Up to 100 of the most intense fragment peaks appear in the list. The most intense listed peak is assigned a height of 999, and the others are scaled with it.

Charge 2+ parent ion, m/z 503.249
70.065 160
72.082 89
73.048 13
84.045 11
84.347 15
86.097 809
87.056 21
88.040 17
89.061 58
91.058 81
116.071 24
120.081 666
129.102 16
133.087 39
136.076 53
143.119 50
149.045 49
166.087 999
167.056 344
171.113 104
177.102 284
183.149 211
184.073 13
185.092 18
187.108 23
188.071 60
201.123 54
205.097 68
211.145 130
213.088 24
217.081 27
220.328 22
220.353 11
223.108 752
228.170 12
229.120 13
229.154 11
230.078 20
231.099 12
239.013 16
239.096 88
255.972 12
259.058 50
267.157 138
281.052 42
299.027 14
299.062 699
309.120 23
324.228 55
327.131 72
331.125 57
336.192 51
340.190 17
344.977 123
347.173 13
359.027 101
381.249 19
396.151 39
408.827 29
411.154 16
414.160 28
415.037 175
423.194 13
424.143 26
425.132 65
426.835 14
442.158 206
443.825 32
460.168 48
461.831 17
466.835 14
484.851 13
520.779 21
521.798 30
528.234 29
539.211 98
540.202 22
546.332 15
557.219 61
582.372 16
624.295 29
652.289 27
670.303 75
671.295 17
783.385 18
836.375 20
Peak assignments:
imm. P 70.065
imm. E-H2O 84.045
imm. L/I 86.097
imm. N 87.056
imm. D 88.040
imm. F 120.081
int(LG-CO) 143.119
y1 166.087
int(LG) 171.113
int(PI-CO) 183.149
y2-H2O 205.097
int(PI) 211.145
b2-H2O 213.088
y2 223.108
int(ND) 230.078
b2 231.099
int(PIL) 324.228
b3-H2O 327.131
int(TND) 331.125
y3 336.192
int(PILG) 381.249
b4-H2O 442.158
b4 460.168
b5-H2O 539.211
b5-NH3 540.202
y5 546.332
b5 557.219
b6-H2O 652.289
b6 670.303
b7 783.385
ID: ETNDPILGF, probability 0.99
Theoretical neutral mass: 1004.4815 Da
Matched intensity: 60%
Bonds covered: 6 of 8
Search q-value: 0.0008
Protein match: NudC domain-containing protein 1 (NUDCD1, Q96RS6)
Residues: 551-559
Taxon: Homo sapiens
Precursor neutral mass: 1004.483 Da
Order not shown by the fragments: E1-T2, N3-D4

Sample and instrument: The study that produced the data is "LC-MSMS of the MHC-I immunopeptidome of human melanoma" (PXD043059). This one is from Homo sapiens. The study maps the MHC class I immunopeptidome of human melanoma to identify tumor antigens for immunotherapy. HLA class I-bound peptides were immunopurified and sequenced by LC-MS/MS, and the peptides were identified against sample-specific databases built from RNA-sequencing. The deposited runs come from several melanoma samples (cell lines or tumor tissues), each injected once or twice, with no treatment groups. Sample details: extract: MHC class I immunoprecipitated peptides. Enzyme field: none; sample not digested. Acquisition instrument: orbitrap.